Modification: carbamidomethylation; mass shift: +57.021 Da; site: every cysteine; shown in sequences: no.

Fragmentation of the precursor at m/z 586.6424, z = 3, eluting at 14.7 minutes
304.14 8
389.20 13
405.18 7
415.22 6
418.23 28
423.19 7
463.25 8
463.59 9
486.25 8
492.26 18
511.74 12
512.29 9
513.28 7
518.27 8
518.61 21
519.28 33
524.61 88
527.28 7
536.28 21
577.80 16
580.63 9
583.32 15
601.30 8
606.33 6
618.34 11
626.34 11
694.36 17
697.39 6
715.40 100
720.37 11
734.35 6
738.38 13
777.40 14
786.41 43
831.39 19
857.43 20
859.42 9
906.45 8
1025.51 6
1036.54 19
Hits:
  SVPSHTLPSHPVTPSSK (high, 90%)
PTMs: none
Formula: C77H124N22O25
Monoisotopic mass: 1756.9108 Da
Precursor error: -3.1 ppm
Explained intensity: 62%
Cleavages seen: 8 of 16
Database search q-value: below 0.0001
Source protein: Rho guanine nucleotide exchange factor 7 (ARHGEF7, Q14155)
Taxon: Homo sapiens
Cleavage: one end was not made by the enzyme
Fragment ions: y4 = 418.23; internal PSHT = 423.19; y14+++ = 492.26; internal PSHPV = 518.27; y5 = 519.28; y15+++ = 524.61; internal PSHTL = 536.28; parent-H2O+++ = 580.63; y6 = 618.34; y13++ = 694.36; y7 = 715.40; y15-H2O++ = 777.40; y15++ = 786.41; b10-H2O = 1025.51; y10 = 1036.54

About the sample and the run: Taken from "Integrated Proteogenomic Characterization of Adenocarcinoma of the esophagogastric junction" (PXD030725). The biological source of the sample is Homo sapiens. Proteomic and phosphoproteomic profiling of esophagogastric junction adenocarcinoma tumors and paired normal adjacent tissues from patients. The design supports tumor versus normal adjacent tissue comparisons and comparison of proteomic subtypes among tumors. Conditions of this sample: material: esophagogastric junction tissue. Enzymatic digestion was performed using trypsin. Mass spectrometer: autoflex.